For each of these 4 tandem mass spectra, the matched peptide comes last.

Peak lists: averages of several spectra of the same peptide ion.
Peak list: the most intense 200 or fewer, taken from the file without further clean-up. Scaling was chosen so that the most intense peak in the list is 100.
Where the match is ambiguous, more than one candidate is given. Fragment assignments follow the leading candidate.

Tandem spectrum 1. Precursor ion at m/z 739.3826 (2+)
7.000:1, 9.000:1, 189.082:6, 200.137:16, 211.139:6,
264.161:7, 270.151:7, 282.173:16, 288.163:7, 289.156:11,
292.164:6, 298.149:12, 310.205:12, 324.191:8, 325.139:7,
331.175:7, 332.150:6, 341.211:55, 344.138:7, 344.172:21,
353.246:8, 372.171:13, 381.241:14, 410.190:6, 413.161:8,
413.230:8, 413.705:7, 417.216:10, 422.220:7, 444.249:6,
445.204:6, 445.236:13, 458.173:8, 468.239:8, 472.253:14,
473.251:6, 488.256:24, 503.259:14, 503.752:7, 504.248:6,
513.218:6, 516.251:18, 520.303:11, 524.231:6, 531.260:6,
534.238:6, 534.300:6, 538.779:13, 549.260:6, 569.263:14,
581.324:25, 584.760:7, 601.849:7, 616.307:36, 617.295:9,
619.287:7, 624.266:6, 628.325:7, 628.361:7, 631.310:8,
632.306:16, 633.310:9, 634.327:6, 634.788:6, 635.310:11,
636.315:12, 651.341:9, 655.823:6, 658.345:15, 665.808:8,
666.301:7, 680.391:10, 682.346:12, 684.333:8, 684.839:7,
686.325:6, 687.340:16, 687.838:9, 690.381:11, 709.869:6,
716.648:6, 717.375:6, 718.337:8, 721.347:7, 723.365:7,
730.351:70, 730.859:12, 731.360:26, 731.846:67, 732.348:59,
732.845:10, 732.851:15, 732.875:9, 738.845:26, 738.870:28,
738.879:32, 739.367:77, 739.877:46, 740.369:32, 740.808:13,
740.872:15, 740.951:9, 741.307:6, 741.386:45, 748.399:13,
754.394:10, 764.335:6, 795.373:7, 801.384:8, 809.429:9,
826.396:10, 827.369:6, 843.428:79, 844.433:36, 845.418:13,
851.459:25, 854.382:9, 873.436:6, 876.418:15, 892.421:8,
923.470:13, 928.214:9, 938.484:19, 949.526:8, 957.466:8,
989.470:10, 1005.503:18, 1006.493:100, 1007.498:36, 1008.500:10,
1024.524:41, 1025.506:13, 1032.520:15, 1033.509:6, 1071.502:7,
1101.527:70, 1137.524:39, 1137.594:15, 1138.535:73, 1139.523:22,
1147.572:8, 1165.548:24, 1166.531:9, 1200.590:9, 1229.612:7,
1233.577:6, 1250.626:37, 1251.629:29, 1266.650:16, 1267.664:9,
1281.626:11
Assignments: 289.156 y2, 417.216 y3, 488.256 y4, 616.307 y5, 730.351 y6, 843.428 y7, 422.220 y7^2, 1006.493 y8, 503.752 y8^2, 1137.524 y9, 569.263 y9^2, 1250.626 y10, 682.346 y11^2, 341.211 b3, 472.253 b4, 635.310 b5, 748.399 b6, 826.396 y7-17, 413.705 y7-17^2, 989.470 y8-17, 1233.577 y10-17, 324.191 b3-17, 617.295 b5-18, 845.418 b7-17, 200.137 a2, 739.367 precursor^2, 473.251 b4+i, 504.248 y8^2+i, 731.360 y6+i, 739.877 precursor^2+i, 740.369 precursor^2+2i, 740.872 precursor^2+3i, 844.433 y7+i, 1007.498 y8+i, 1008.500 y8+2i, 1251.629 y10+i
Hits:
1. NLLMYLNQAQNR (prob. 99%)

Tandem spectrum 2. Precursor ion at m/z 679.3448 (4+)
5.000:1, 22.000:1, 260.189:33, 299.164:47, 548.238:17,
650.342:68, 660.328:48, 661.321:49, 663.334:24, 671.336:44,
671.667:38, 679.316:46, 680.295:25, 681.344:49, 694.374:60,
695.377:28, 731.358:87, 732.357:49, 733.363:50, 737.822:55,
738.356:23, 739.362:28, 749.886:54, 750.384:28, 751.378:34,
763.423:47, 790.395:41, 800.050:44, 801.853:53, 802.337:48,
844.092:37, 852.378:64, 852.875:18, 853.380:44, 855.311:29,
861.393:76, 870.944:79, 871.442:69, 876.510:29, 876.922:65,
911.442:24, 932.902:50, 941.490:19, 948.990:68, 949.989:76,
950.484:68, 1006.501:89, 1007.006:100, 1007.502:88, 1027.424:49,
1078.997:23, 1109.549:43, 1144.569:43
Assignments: 260.189 y2, 650.342 y5, 763.423 y6, 876.510 y7, 681.344 y12^2, 749.886 y13^2, 870.944 y15^2, 948.990 y17^2, 1006.501 y18^2, 671.336 y18^3, 739.362 y20^3, 299.164 b3, 671.667 y18^3+i, 750.384 y13^2+i, 871.442 y15^2+i, 1007.006 y18^2+i, 1007.502 y18^2+2i
Hits:
1. NAIEAGFDGVEIHGAHGYLIDQFLK (prob. 90%)

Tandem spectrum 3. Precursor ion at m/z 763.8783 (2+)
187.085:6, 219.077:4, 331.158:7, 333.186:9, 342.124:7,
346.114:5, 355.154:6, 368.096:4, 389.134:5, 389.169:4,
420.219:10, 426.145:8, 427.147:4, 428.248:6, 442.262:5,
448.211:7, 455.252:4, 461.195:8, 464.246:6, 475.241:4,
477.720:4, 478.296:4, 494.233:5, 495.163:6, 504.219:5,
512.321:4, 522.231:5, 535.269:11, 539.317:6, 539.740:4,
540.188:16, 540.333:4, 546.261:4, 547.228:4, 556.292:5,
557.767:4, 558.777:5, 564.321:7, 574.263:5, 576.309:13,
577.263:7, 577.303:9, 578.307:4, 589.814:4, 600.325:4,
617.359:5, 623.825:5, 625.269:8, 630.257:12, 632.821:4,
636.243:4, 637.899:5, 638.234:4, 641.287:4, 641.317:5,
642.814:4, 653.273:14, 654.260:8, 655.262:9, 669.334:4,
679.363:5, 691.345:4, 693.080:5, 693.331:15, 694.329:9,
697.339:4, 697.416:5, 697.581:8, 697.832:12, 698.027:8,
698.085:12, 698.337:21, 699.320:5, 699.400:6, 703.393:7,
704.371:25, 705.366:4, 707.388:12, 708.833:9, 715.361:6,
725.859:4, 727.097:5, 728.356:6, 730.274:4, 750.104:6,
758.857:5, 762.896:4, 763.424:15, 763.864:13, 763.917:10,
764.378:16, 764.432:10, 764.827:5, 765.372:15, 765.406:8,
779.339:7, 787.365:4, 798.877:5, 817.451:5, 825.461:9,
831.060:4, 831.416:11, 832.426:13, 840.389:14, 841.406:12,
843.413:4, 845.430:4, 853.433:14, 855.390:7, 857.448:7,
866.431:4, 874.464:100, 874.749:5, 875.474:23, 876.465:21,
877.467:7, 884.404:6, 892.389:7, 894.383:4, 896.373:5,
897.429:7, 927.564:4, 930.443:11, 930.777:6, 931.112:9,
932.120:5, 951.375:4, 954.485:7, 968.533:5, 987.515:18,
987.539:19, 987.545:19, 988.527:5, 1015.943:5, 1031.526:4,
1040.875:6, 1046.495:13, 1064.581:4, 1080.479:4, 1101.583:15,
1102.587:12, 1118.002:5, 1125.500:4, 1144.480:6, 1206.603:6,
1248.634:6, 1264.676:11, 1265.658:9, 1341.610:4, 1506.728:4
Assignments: 333.186 y2, 420.219 y3, 576.309 y5, 704.371 y6, 817.451 y7, 874.464 y8, 987.545 y9, 1101.583 y10, 1264.676 y11, 632.821 y11^2, 698.337 y12^2, 426.145 b3, 540.188 b4, 653.273 b5, 857.448 y8-17, 623.825 y11-18^2, 636.243 b5-17, 625.269 a5, 763.864 precursor^2, 448.211 int(YNIG), 522.231 int(MYNI), 427.147 b3+i, 577.303 y5+i, 578.307 y5+2i, 705.366 y6+i, 764.378 precursor^2+i, 875.474 y8+i, 876.465 y8+2i, 877.467 y8+3i, 1102.587 y10+i, 1265.658 y11+i
Hits:
1. MMYNIGIQGVSWK (prob. 99%)

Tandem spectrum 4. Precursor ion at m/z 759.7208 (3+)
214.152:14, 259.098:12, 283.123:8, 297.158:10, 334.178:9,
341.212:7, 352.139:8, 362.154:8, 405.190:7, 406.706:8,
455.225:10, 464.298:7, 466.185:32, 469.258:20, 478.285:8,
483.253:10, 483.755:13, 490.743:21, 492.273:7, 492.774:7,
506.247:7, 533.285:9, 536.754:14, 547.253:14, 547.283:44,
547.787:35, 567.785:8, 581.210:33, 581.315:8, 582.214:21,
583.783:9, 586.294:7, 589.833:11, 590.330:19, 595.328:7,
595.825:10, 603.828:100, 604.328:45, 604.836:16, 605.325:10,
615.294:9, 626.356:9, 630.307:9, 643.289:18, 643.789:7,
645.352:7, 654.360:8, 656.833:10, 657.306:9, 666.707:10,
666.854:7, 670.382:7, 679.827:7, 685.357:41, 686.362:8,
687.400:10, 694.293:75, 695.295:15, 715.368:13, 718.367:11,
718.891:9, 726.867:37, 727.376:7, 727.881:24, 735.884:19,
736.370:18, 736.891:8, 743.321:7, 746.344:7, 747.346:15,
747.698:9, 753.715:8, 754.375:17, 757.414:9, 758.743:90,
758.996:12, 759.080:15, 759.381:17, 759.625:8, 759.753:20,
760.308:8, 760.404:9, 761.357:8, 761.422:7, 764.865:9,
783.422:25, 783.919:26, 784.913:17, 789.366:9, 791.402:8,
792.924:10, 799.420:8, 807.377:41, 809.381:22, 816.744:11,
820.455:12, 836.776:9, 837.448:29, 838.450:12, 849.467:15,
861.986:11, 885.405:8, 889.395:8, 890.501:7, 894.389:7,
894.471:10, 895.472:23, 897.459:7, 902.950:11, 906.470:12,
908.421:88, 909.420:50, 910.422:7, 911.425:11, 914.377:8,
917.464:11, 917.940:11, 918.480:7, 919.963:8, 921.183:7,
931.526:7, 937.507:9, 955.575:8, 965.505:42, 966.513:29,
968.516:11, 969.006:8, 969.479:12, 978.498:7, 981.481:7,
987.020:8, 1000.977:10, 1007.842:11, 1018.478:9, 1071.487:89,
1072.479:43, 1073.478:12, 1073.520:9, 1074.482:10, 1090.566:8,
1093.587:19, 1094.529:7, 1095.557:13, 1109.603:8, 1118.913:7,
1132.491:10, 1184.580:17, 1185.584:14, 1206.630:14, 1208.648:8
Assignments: 466.185 y3, 581.210 y4, 694.293 y5, 807.377 y6, 908.421 y7, 1071.487 y8, 1184.580 y9, 837.448 b9, 894.471 b10, 965.505 b11, 483.253 b11^2, 547.283 b12^2, 1206.630 b13, 603.828 b13^2, 685.357 b14^2, 735.884 b15^2, 906.470 b18^2, 789.366 y6-18, 583.783 y9-18^2, 747.346 y13-18^2, 1073.520 y20-18^2, 726.867 b15-18^2, 783.422 b16-18^2, 783.919 b16-17^2, 897.459 b18-18^2, 937.507 a11, 753.715 precursor-18^3, 547.787 b12^2+i, 582.214 y4+i, 604.328 b13^2+i, 604.836 b13^2+2i, 695.295 y5+i, 727.376 b15-18^2+i, 838.450 b9+i, 909.420 y7+i, 910.422 y7+2i, 966.513 b11+i, 1072.479 y8+i, 1073.478 y8+2i, 1074.482 y8+3i, 1185.584 y9+i
Hits:
1. LGRPIGGDAGAQLYTILDMC[+57.0215]R (prob. 99%)

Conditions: Taxon: Zea mays. For these spectra the fragmentation method was CID.